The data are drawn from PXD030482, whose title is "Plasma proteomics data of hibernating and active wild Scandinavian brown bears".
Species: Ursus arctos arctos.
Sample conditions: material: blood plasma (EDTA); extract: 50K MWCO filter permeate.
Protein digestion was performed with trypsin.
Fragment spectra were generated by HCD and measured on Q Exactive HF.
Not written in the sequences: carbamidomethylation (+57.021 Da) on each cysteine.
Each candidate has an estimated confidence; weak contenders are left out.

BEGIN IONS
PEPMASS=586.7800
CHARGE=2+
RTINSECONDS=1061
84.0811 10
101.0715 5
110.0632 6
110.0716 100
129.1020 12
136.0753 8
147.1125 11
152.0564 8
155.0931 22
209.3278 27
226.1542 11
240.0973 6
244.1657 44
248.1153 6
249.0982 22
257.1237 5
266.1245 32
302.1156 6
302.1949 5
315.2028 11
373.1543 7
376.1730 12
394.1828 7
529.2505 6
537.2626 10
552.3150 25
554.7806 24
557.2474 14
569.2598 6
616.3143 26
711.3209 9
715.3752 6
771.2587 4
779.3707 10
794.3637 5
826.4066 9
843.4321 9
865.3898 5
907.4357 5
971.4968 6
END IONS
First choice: HQQYPGM[Oxidation]APK
Est. probability: 65%
Could also be: HQQYP[Oxidation]GMAPK 35%
Ions assigned, taking the likeliest candidate:
y1 147.11
y2 244.17
y3 315.20
y6 616.31
y7 779.37
y8 907.44
b2 266.12
b3 394.18
b4 557.25
b6 711.32
y1-H2O 129.10
y2-H2O 226.15
y6-CH4SO 552.32
y7-CH4SO 715.38
y8-CH4SO 843.43
y9-CH4SO 971.50
b2-H2O 248.12
b2-NH3 249.10
b3-H2O 376.17
b7-CH4SO 794.36
b8-CH4SO 865.39
a4 529.25
parent-CH4SO(2+) 554.78
int QQ 257.12
int PGM[Oxidation] 302.12
int PGM[Oxidation]A 373.15
immonium K-NH3 84.08
immonium Q 101.07
immonium H 110.07
immonium Y 136.08